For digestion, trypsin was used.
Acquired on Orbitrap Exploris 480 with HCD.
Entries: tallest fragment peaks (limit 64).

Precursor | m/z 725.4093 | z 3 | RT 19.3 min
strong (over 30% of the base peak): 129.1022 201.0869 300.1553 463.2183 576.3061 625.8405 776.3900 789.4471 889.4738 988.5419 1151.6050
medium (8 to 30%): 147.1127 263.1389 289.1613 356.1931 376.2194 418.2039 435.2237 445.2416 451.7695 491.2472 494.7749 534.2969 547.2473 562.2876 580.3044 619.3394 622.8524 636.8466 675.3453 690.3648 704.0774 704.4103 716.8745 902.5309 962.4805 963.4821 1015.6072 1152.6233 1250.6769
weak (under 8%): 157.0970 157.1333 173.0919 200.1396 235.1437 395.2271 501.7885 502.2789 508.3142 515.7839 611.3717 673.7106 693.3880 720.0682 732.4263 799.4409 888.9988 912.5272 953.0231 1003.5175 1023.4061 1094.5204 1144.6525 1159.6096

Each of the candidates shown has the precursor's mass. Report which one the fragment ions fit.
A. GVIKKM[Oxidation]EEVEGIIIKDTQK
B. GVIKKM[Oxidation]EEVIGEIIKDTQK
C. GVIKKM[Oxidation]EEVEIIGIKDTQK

Option C, GVIKKM[Oxidation]EEVEIIGIKDTQK. Tally of matched b and y ions: 13 for A, 9 for B and 19 for C.

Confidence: 99%
Matched peaks:
y1	147.1127
y3	376.2194
y4	491.2472
y5	619.3394
y6	732.4263
y7	789.4471
y7^2+	395.2271
y8	902.5309
y8^2+	451.7695
y9	1015.6072
y9^2+	508.3142
y10	1144.6525
y16^2+	953.0231
b2	157.0970
b9^2+	515.7839
b10	1159.6096
b10^2+	580.3044
b11^2+	636.8466
b12^2+	693.3880
a2	129.1022
parent-CH4SO^3+	704.0774
parent-CH4SO^3+ M+1	704.4103
Probably mixed in: AEVYVLTKEEGGR, charge 2, m/z 725.88; its peaks: b2 201.0869, y3 289.1613, b3 300.1553, y4 418.2039, b4 463.2183, y5 547.2473, b5 562.2876, y6 675.3453, y7 776.3900, y8 889.4738, y9 988.5419, y10 1151.6050, y11 1250.6769